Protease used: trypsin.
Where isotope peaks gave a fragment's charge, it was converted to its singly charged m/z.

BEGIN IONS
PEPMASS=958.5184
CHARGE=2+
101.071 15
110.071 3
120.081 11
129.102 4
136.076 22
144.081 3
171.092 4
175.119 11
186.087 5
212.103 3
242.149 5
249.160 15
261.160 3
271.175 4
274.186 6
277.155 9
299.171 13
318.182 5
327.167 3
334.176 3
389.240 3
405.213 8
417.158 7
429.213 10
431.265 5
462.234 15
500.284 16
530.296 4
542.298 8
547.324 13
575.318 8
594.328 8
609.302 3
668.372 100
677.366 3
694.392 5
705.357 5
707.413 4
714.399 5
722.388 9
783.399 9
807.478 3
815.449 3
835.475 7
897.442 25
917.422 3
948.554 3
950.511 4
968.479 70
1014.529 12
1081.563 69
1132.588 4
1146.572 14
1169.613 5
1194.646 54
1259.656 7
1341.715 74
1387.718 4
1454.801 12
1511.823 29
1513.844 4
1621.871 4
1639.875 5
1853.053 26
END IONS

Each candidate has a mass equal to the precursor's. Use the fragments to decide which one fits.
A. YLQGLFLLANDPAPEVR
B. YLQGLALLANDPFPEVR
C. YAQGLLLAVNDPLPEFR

A, i.e. YLQGLFLLANDPAPEVR. b and y ions matched to peaks: 20 for A, 11 for B and 1 for C.

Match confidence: 0.99
Fragment assignments:
imm(Q) 101.07
imm(F) 120.08
imm(Y) 136.08
y1 175.12
internal-QG 186.09
internal-LQ 242.15
a2 249.16
internal-LF 261.16
y2 274.19
b2 277.16
internal-LQG 299.17
internal-GLF 318.18
b3 405.21
internal-GLFL 431.27
b4 462.23
y4 500.28
a5 547.32
b5 575.32
y6 668.37
a6 694.39
b6-NH3 705.36
b6 722.39
y7 783.40
a7 807.48
b7 835.48
y8 897.44
b8 948.55
y9 968.48
y10 1081.56
y11 1194.65
y12 1341.72
y13 1454.80
y14 1511.82
y15-H2O 1621.87
y15 1639.88